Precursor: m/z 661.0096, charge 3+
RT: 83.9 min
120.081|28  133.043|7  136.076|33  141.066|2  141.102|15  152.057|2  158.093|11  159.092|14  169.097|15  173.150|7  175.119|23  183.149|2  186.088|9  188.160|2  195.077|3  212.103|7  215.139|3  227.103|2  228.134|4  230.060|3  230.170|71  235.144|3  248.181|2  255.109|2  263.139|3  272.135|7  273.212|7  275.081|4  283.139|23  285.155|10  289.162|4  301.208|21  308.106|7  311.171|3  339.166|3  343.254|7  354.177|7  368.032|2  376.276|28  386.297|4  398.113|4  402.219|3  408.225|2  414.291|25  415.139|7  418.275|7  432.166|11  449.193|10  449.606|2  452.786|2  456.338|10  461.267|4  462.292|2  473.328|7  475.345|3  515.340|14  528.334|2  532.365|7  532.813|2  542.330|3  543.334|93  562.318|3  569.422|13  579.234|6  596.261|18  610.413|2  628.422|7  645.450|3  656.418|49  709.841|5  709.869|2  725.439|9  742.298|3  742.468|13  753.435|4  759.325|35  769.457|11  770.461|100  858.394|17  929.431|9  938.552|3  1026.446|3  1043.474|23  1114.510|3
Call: [+229.1629]-AIELNPANAVYFC[+57.0215]NR (confidence 0.99)
Mods: a TMT 6/10/11-plex tag on the N-terminus and carbamidomethylation on C13
Calculated monoisotopic mass: 1980.0090 Da
Error: -1.0 ppm
Bond coverage: 14 of 14
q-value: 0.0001
Protein match: Small glutamine-rich tetratricopeptide repeat-containing protein alpha (Sgta, Q8BJU0)
Organism: Mus musculus
Peak annotations:
- immonium F, 120.08
- immonium C(cam), 133.04
- immonium Y, 136.08
- PA-CO internal, 141.10
- y1-NH3, 158.09
- PA internal, 169.10
- y1, 175.12
- AN internal, 186.09
- NP internal, 212.10
- LN internal, 228.13
- whole tag, 230.17
- VY-CO internal, 235.14
- VY internal, 263.14
- y2-NH3, 272.14
- a1, 273.21
- C[+57.0215]N internal, 275.08
- NPA internal, 283.14
- NAV internal, 285.16
- y2, 289.16
- b1, 301.21
- FC[+57.0215] internal, 308.11
- PANA internal, 354.18
- a2, 386.30
- b2, 414.29
- y3-NH3, 432.17
- y3, 449.19
- a3, 515.34
- b3, 543.33
- y4-NH3, 579.23
- y4, 596.26
- a4, 628.42
- b4, 656.42
- y5-NH3, 742.30
- a5, 742.47
- b5-NH3, 753.44
- y5, 759.33
- b5, 770.46
- y6, 858.39
- y7, 929.43
- b7, 938.55
- y8-NH3, 1026.45
- y8, 1043.47
- y9, 1114.51

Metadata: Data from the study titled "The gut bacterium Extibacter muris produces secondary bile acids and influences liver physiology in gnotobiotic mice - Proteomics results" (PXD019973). The sample originates from Mus musculus. The sample: material: liver. The protein sample was treated with trypsin for digestion. Measured on Q Exactive HF.